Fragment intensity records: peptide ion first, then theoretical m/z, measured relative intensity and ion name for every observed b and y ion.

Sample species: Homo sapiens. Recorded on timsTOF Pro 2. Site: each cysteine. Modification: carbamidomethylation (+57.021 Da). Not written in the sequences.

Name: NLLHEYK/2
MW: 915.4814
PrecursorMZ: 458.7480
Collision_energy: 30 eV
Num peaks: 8
228.134 51 b2+
310.176 88 y2+
341.218 60 b3+
439.219 52 y3+
576.278 43 y4+
607.320 18 b5+
689.362 100 y5+
802.446 64 y6+

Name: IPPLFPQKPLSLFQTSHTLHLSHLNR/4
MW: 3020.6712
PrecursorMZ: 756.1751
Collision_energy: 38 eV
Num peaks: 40
211.144 26 b2+
289.162 35 y2+
308.197 35 b3+
313.672 39 y5++
370.214 57 y6++
402.246 22 y3+
421.281 31 b4+
438.744 29 y7++
495.286 46 y8++
509.808 51 b9++
539.305 29 y4+
545.809 32 y9++
566.350 21 b10++
568.349 64 b5+
609.866 53 b11++
614.339 40 y10++
626.337 100 y5+
657.855 53 y11++
666.408 62 b12++
708.379 44 y12++
739.421 37 y6+
772.408 62 y13++
845.942 83 y14++
876.480 71 y7+
898.011 39 b16++
902.484 36 y15++
921.556 31 b8+
946.000 39 y16++
989.564 12 y8+
1002.542 96 y17++
1017.065 35 b18++
1051.069 48 y18++
1073.607 26 b19++
1090.612 21 y9+
1131.693 8 b10+
1227.671 24 y10+
1227.672 57 y21++
1301.206 22 y22++
1314.703 36 y11+
1357.748 31 y23++

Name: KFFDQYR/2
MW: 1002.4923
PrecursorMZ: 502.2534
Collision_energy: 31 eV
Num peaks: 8
423.239 10 b3+
466.241 38 y3+
538.266 22 b4+
581.268 18 y4+
666.325 24 b5+
728.336 100 y5+
829.388 17 b6+
875.405 94 y6+

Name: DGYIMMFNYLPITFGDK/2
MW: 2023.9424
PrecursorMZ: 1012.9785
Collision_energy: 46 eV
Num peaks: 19
319.161 63 y3+
336.119 19 b3+
449.203 45 b4+
466.230 44 y4+
567.277 66 y5+
580.244 6 b5+
680.361 55 y6+
711.284 100 b6+
777.414 86 y7+
858.352 42 b7+
890.498 84 y8+
972.395 54 b8+
1053.562 34 y9+
1135.459 48 b9+
1167.604 67 y10+
1248.543 42 b10+
1314.673 31 y11+
1445.713 18 y12+
1576.754 6 y13+

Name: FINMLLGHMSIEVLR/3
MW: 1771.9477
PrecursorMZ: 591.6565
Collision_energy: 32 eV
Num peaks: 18
375.203 25 b3+
387.271 22 y3+
492.768 41 y8++
516.314 17 y4+
521.279 14 y9++
577.821 33 y10++
619.327 8 b5+
629.398 24 y5+
634.363 40 y11++
699.883 100 y12++
716.430 38 y6+
756.905 65 y13++
813.447 29 y14++
847.471 13 y7+
984.530 46 y8+
1041.551 36 y9+
1154.635 19 y10+
1267.719 11 y11+

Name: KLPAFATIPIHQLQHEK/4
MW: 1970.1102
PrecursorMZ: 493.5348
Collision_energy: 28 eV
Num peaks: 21
339.239 33 b3+
410.276 60 b4+
413.214 46 y3+
460.241 40 y7++
516.783 57 y8++
541.273 34 y4+
557.345 27 b5+
565.309 100 y9++
621.851 68 y10++
628.382 45 b6+
654.357 40 y5+
659.388 32 b12++
672.375 52 y11++
707.894 41 y12++
729.429 29 b7+
782.416 71 y6+
842.513 15 b8+
848.488 50 b15++
919.474 28 y7+
1032.558 45 y8+
1129.611 23 y9+